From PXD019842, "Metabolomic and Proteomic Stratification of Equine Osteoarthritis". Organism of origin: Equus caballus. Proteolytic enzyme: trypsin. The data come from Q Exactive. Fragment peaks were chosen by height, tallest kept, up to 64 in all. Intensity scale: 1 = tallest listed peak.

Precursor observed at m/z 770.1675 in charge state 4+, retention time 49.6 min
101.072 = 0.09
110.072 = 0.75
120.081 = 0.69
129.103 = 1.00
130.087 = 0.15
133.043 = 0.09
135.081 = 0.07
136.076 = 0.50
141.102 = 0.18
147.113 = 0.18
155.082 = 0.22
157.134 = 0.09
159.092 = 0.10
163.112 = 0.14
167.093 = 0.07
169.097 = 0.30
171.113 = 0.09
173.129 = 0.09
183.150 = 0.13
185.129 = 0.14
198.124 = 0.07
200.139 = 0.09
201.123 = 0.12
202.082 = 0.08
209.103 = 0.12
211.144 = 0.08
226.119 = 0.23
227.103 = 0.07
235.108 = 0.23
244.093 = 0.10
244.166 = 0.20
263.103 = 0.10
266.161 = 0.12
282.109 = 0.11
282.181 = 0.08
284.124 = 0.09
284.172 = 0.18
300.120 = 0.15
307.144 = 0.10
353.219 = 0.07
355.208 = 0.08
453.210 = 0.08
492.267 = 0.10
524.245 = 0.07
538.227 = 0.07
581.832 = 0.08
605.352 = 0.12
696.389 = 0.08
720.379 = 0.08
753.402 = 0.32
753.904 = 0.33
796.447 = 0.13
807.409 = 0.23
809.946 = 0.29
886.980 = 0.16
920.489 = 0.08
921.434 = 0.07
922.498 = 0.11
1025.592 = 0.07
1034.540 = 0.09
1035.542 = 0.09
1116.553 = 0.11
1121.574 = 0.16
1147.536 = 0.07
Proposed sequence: KVGDALTLAVGHLDDLPGALSNLSDLHAHK (prob. 99%)
PTMs: none | Theoretical neutral mass: 3076.6305 Da | Error: +3.4 ppm | Explained intensity: 50% | Bond coverage: 16 of 29 | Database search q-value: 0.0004 | Measured neutral mass: 3076.641 Da | Residues whose order the peaks leave open: K1-G11, L13-D15, P17-G18
Assigned peaks:
- 110.072: H immonium
- 129.103: y1-H2O
- 130.087: y1-NH3
- 147.113: y1
- 211.144: b2-NH3
- 226.119: int. PGA
- 244.093: int. GDA
- 266.161: y2-H2O
- 284.172: y2
- 355.208: y3
- 453.210: int. SDLH
- 492.267: y4
- 581.832: b12++
- 605.352: y5
- 720.379: y6
- 753.402: b15++
- 753.904: b15++ M+1
- 807.409: y7
- 809.946: b16++
- 886.980: b18++
- 920.489: y8
- 922.498: b19++
- 1025.592: b11
- 1034.540: y9
- 1035.542: y9 M+1
- 1121.574: y10